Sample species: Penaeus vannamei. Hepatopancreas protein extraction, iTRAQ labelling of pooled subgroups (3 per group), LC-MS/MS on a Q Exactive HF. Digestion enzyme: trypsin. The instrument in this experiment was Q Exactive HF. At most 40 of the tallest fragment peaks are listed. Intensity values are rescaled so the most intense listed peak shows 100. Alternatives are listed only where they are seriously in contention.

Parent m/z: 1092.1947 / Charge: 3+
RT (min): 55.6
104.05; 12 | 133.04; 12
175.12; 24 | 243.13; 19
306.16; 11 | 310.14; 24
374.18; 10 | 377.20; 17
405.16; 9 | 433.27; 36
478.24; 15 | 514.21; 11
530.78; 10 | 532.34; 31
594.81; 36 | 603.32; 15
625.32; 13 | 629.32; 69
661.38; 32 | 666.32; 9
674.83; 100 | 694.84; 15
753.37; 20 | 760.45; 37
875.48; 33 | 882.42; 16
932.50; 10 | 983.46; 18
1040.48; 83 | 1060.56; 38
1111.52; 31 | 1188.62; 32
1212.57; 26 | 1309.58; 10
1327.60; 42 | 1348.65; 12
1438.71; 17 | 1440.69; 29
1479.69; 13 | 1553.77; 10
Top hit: [iTRAQ8plex]-QVEVDGQQC[Carbamidomethyl]MLEILDTAGTEQFTAMR - secure
Molecular formula: C130[13C]7H224N37[15N]O48S3
Monoisotopic mass: 3273.5623 Da
Share of listed intensity explained: 70%
Bonds covered: 24 of 25
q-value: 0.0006
Neutral mass: 3273.562 Da
Residues whose order the peaks leave open: L11-E12
Peak annotations:
104.05; 12 "immonium M" | 133.04; 12 "immonium C(cam)"
175.12; 24 "y1" | 243.13; 19 "internal-LE"
306.16; 11 "y2" | 310.14; 24 "none"
374.18; 10 "internal-MLE" | 377.20; 17 "y3"
405.16; 9 "internal-C[Carbamidomethyl]ML" | 433.27; 36 "b1"
478.24; 15 "y4" | 514.21; 11 "none"
530.78; 10 "none" | 532.34; 31 "b2"
594.81; 36 "none" | 603.32; 15 "none"
625.32; 13 "y5" | 629.32; 69 "none"
661.38; 32 "b3" | 666.32; 9 "none"
674.83; 100 "none" | 694.84; 15 "none"
753.37; 20 "y6" | 760.45; 37 "b4"
875.48; 33 "b5" | 882.42; 16 "y7"
932.50; 10 "b6" | 983.46; 18 "y8"
1040.48; 83 "y9" | 1060.56; 38 "b7"
1111.52; 31 "y10" | 1188.62; 32 "b8"
1212.57; 26 "y11" | 1309.58; 10 "y12-H2O"
1327.60; 42 "y12" | 1348.65; 12 "b9"
1438.71; 17 "none" | 1440.69; 29 "y13"
1479.69; 13 "b10" | 1553.77; 10 "y14"